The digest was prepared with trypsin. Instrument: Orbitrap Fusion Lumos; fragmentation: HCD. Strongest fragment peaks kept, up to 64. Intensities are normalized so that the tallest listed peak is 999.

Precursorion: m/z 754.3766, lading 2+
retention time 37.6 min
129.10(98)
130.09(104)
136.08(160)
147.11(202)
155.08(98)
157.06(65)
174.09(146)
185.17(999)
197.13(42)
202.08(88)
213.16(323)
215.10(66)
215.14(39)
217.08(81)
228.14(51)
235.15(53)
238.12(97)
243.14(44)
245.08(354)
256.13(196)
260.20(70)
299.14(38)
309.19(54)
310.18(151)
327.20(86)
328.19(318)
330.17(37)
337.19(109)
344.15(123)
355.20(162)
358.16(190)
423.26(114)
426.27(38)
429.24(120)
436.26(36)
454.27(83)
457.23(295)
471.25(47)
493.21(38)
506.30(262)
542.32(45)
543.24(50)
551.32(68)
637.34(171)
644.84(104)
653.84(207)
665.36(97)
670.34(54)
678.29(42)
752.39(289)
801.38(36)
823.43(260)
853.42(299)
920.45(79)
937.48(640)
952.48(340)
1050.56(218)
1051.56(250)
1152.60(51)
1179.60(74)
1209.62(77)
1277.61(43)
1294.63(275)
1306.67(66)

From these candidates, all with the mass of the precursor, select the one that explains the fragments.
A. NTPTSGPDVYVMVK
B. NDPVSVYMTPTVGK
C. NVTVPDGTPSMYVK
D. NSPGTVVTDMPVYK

D, i.e. NSPGTVVTDMPVYK.

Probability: 0.99
Assignments: y1-H2O at 129.10, y1-NH3 at 130.09, Y immonium at 136.08, y1 at 147.11, a2 at 174.09, b2 at 202.08, int(PGT-H2O) at 238.12, int(PGT) at 256.13, b3 at 299.14, y2 at 310.18, int(PGTV) at 355.20, int(PGTVV) at 454.27, y4 at 506.30, y5 at 637.34, y12-H2O^2 at 644.84, y12^2 at 653.84, y7 at 853.42, y8 at 952.48, y9 at 1051.56, y10 at 1152.60, y11 at 1209.62, y12 at 1306.67
Likely interfering peptide: LVDEINASNQYIK (2+, m/z 753.89): b2 at 213.16, y2 at 260.20, b3 at 328.19, y3 at 423.26, b4 at 457.23, y4 at 551.32, y5 at 665.36, y6 at 752.39, y7 at 823.43, y8 at 937.48, y9 at 1050.56, y10 at 1179.60, y11 at 1294.63